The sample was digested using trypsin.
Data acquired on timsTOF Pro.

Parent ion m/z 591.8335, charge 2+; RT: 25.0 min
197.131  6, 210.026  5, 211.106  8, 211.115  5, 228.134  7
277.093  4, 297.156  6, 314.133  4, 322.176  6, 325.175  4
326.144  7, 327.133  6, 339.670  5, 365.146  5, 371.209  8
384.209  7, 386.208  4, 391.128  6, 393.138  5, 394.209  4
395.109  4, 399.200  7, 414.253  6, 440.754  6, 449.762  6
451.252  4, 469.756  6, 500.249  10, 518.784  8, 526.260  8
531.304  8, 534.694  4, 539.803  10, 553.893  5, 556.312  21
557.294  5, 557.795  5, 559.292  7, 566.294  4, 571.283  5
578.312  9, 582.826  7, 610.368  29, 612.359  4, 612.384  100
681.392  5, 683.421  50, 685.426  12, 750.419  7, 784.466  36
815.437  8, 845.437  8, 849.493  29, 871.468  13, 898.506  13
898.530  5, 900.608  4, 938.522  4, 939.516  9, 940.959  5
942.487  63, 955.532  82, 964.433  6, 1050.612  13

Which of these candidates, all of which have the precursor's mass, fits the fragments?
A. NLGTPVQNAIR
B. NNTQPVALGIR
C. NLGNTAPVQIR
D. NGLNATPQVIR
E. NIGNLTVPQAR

C, i.e. NLGNTAPVQIR. Matches among the b and y ions: 5 for A, 0 for B, 10 for C, 6 for D and 6 for E.

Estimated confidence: confident
Peaks accounted for:
- internal PV, 197.131
- b2-NH3, 211.106
- b2, 228.134
- b4, 399.200
- y8-H2O++, 440.754
- y8++, 449.762
- y9-NH3++, 469.756
- b5, 500.249
- b6, 571.283
- p-H2O++, 582.826
- y5, 612.384
- y6, 683.421
- y7, 784.466
- y8, 898.506
- y9-NH3, 938.522
- y9, 955.532
- y10-H2O, 1050.612